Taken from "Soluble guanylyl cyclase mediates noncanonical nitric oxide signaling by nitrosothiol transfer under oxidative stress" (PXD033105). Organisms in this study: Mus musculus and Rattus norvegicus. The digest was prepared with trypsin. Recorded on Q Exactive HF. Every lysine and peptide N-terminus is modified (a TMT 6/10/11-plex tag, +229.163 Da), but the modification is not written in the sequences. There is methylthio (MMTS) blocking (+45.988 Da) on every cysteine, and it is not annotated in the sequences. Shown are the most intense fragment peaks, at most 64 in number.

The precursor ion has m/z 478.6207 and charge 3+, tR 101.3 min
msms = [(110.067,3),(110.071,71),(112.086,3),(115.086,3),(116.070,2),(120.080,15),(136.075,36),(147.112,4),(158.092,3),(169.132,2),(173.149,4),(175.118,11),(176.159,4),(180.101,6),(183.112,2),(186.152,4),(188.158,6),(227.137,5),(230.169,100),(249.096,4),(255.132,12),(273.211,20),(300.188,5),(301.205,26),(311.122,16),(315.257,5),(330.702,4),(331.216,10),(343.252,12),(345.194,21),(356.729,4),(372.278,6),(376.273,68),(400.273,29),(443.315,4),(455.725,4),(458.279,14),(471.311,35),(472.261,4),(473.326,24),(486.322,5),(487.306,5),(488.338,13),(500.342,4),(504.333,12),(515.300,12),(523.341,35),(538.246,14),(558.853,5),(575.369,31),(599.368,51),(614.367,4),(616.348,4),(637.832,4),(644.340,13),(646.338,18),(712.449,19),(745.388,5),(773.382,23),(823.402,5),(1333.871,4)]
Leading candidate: AVAQLM[+15.9949]AQK, 0.99
PTMs: oxidation on M6 | Elemental formula: C57[13C]8H114N14[15N]2O17S | Monoisotopic mass: 1432.8478 Da | Mass error: -5.2 ppm | Backbone bonds with an ion: 8 of 8 | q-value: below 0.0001
Peak identities:
230.169 whole tag
273.211 a1+
301.205 b1+
372.278 a2+
376.273 y1+
400.273 b2+
443.315 a3+
471.311 b3+
486.322 y2-H2O+
487.306 y2-NH3+
504.333 y2+
575.369 y3+
599.368 b4+
712.449 b5+